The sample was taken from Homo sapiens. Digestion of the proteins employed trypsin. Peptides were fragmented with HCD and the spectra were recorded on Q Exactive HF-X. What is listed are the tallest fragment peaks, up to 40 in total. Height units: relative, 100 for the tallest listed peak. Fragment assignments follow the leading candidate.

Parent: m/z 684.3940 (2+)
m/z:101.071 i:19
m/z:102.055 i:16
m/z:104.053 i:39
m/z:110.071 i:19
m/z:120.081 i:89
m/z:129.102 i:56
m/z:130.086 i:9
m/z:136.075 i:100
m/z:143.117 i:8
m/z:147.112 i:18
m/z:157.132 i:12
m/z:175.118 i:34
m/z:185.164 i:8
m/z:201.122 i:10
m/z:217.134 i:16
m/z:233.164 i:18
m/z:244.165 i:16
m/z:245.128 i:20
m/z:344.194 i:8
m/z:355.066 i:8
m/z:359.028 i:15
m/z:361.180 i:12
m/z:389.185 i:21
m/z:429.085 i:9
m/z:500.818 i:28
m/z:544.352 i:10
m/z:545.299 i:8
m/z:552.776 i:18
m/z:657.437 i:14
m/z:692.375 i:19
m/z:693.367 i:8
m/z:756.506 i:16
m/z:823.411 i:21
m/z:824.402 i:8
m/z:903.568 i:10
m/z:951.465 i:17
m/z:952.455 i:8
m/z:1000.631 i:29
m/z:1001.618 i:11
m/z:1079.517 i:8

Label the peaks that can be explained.
m/z 120.081: imm F
m/z 136.075: imm Y
m/z 175.118: y1
m/z 217.134: PF-CO internal
m/z 245.128: PF internal
m/z 344.194: PFV internal
m/z 500.818: y9^2
m/z 544.352: y5
m/z 657.437: y6
m/z 756.506: y7
m/z 903.568: y8
m/z 1000.631: y9

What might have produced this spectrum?
FGYPFVIIAGKR, 0.99
Likely co-fragmented peptide: VGMQQMFALGER (2+), giving y3 361.180, y5 545.299, y6 692.375, y7 823.411, y8 951.465